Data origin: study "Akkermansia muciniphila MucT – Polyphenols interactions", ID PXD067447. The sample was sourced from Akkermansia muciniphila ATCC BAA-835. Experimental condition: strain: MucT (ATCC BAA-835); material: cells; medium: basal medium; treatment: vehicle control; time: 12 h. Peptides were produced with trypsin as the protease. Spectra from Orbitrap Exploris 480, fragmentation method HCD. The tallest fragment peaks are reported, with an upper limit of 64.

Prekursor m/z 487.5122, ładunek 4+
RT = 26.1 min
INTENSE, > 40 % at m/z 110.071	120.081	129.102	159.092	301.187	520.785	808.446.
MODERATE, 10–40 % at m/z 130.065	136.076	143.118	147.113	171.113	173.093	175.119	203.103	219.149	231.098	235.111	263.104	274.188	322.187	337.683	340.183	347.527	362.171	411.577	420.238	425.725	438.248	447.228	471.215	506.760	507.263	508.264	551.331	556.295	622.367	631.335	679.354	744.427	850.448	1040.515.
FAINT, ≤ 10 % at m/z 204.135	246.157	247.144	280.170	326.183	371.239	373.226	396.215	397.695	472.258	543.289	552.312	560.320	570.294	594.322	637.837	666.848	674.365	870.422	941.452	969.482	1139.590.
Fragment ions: 110.071 [imm(H)] | 120.081 [imm(F)] | 129.102 [y1-H2O] | 143.118 [a2] | 147.113 [y1] | 159.092 [imm(W)] | 171.113 [b2] | 204.135 [y2] | 219.149 [int(FV-CO)] | 247.144 [int(FV)] | 263.104 [int(DF)] | 301.187 [y3] | 322.187 [int(AIH)] | 340.183 [b6²⁺] | 362.171 [int(VDF)] | 396.215 [y7-NH3²⁺] | 420.238 [y4-H2O] | 438.248 [y4] | 447.228 [b8²⁺] | 507.263 [y13³⁺] | 508.264 [int(WAIH)] | 551.331 [y5] | 570.294 [b10²⁺] | 622.367 [y6] | 679.354 [b6] | 808.446 [y7] | 1040.515 [b9] | 1139.590 [b10]
Possible peptides: {"VAKENHVDFVWAIHPGK": "high, 99%"}
Calculated mass: 1946.0163 Da
Cleavages seen: 12 of 16
Protein: Hyalurononglucosaminidase (Amuc_0052, B2ULA9)
Neutral mass: 1946.020 Da
Order taken from the database: V1-A2, K3-E4, N5-H6, V7-D8